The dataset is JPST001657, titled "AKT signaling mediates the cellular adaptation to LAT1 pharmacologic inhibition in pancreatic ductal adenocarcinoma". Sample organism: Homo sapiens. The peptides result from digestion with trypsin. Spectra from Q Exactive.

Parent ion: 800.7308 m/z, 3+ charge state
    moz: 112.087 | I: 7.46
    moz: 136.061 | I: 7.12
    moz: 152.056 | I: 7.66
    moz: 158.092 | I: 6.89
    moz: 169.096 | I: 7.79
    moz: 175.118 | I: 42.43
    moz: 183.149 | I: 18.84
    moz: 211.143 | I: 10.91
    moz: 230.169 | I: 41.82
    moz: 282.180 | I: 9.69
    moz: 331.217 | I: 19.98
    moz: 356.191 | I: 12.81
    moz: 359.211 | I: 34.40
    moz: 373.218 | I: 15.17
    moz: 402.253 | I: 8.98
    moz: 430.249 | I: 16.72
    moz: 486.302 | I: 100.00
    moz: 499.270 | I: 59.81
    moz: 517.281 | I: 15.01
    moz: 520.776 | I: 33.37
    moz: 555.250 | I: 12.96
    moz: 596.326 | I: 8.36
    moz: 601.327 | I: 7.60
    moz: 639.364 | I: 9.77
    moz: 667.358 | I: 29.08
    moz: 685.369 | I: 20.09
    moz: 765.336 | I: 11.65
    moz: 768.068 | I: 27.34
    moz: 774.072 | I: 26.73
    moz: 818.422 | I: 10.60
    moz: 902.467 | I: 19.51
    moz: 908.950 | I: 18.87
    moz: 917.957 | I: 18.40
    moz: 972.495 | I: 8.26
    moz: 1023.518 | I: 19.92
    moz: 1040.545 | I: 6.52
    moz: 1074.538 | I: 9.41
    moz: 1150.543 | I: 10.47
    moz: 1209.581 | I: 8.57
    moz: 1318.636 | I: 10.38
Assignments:
  175.118 y(1)
  373.218 y(3)
  486.302 y(4)
  601.327 y(5)
  1040.545 y(9)
  520.776 y(9)++
  818.422 y(15)++
  902.467 y(17)++
  359.211 b(1)
  430.249 b(2)
  765.336 b(5)
  158.092 y(1)-NH3
  356.191 y(3)-NH3
  1023.518 y(9)-NH3
  1209.581 y(11)-NH3
  972.495 y(19)-H3PO4++
  499.270 b(3)-H3PO4
  596.326 b(4)-H3PO4
  667.358 b(5)-H3PO4
  908.950 b(16)-H3PO4++
  331.217 a(1)
  402.253 a(2)
  768.068 p-H3PO4+++
  169.096 PA internal
  183.149 PL-CO internal
  211.143 PL internal
  282.180 APL internal
  555.250 PGRED internal
  112.087 immonium R-NH3
  230.169 tag ion
Possible peptides:
- [TMT6plex]-EAS[Phospho]PAPLAQGEPGREDLPTR [0.99]
Mods: a TMT 6/10/11-plex tag on the N-terminus and phosphorylation on S3
Monoisotopic mass: 2399.1685 Da
Error: +0.9 ppm
Source protein: PHD and RING finger domain-containing protein 1 (PHRF1, Q9P1Y6)
Location: 1200-1219
Taxon: Homo sapiens
Precursor neutral mass: 2399.171 Da